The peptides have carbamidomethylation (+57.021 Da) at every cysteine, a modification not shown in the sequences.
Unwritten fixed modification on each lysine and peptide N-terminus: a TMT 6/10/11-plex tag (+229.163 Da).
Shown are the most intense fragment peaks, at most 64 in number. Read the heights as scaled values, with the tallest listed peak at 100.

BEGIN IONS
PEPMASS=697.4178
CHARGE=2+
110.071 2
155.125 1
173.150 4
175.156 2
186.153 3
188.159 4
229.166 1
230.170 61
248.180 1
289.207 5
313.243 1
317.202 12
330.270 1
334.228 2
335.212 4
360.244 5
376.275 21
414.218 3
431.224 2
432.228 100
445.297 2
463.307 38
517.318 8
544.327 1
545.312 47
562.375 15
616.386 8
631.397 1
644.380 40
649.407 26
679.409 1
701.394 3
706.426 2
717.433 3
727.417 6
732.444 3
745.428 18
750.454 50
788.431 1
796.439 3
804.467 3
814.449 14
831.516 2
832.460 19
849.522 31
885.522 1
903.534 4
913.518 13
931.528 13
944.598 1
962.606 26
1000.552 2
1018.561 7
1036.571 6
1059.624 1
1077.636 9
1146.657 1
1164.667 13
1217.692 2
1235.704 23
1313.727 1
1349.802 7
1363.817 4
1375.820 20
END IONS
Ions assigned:
m/z 230.170: tag ion
m/z 289.207: a1
m/z 317.202: b1
m/z 376.275: y1
m/z 414.218: b2-H2O
m/z 432.228: b2
m/z 445.297: y2-H2O
m/z 463.307: y2
m/z 517.318: a3
m/z 545.312: b3
m/z 562.375: y3
m/z 616.386: a4
m/z 631.397: y4-H2O
m/z 644.380: b4
m/z 649.407: y4
m/z 717.433: a5
m/z 727.417: b5-H2O
m/z 732.444: y5-H2O
m/z 745.428: b5
m/z 750.454: y5
m/z 804.467: a6
m/z 814.449: b6-H2O
m/z 831.516: y6-H2O
m/z 832.460: b6
m/z 849.522: y6
m/z 903.534: a7
m/z 913.518: b7-H2O
m/z 931.528: b7
m/z 944.598: y7-H2O
m/z 962.606: y7
m/z 1000.552: b8-H2O
m/z 1018.561: b8
m/z 1059.624: y8-H2O
m/z 1077.636: y8
Sequence: SDIVTSVSK (near certain)
Molecular formula: C55[13C]8H110N12[15N]2O20
Calculated monoisotopic mass: 1392.8230 Da
Mass error: -1.4 ppm
Backbone bonds with an ion: 8 of 8
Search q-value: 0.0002
Stretches of unproven order: none

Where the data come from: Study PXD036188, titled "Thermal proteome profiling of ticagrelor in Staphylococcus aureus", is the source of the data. Source organism: Staphylococcus aureus. Experimental condition: tmt mix: ticagrelor doses and temperatures (2D thermal proteome profiling). Protein cleavage by trypsin. Instrument | Q Exactive.